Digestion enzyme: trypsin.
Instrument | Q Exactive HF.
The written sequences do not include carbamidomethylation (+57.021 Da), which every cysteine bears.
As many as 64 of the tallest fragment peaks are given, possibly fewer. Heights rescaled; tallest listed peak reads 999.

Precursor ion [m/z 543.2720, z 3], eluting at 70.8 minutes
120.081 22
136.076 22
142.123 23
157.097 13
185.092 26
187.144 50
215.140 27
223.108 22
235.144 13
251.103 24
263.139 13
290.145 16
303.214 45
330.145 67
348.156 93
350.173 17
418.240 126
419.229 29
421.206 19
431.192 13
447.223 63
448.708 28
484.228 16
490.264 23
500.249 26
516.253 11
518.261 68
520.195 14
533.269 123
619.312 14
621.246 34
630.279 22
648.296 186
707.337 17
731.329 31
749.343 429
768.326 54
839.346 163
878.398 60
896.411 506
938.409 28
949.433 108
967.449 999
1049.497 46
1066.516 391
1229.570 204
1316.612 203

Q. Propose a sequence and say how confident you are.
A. ITPSYVAFTDDDRK
ID confidence: very high, 99%

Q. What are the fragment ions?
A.
m/z 967.449: y8
m/z 896.411: y7
m/z 749.343: y6
m/z 1066.516: y9
m/z 1229.570: y10
m/z 1316.612: y11
m/z 648.296: y5
m/z 418.240: y3
m/z 533.269: y4
m/z 949.433: y8-18
m/z 348.156: PSY internal
m/z 518.261: PSYVA internal
m/z 330.145: PSY-18 internal
m/z 447.223: PSYV internal
m/z 878.398: y7-18
m/z 187.144: a2
m/z 1049.497: y9-17
m/z 303.214: y2
m/z 731.329: y6-18
m/z 419.229: VAFT internal
m/z 448.708: y7^2+
m/z 215.140: b2
m/z 185.092: PS internal
m/z 251.103: SY internal
m/z 120.081: imm F
m/z 630.279: y5-18
m/z 136.076: imm Y
m/z 223.108: SY-28 internal
m/z 421.206: SYVA internal
m/z 350.173: SYV internal
m/z 707.337: y12^2+
m/z 484.228: y8^2+
m/z 263.139: YV internal
m/z 157.097: PS-28 internal
m/z 235.144: YV-28 internal

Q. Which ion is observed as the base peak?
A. The peak at m/z 967.449 is the ion y8, which here means the last 8 residues (AFTDDDRK), charge 1+.

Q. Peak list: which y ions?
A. y2, y3, y4, y5, y6, y7, y8, y9, y10, y11 and y12.

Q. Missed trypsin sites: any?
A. No cut occurred after R13, so the count is 1.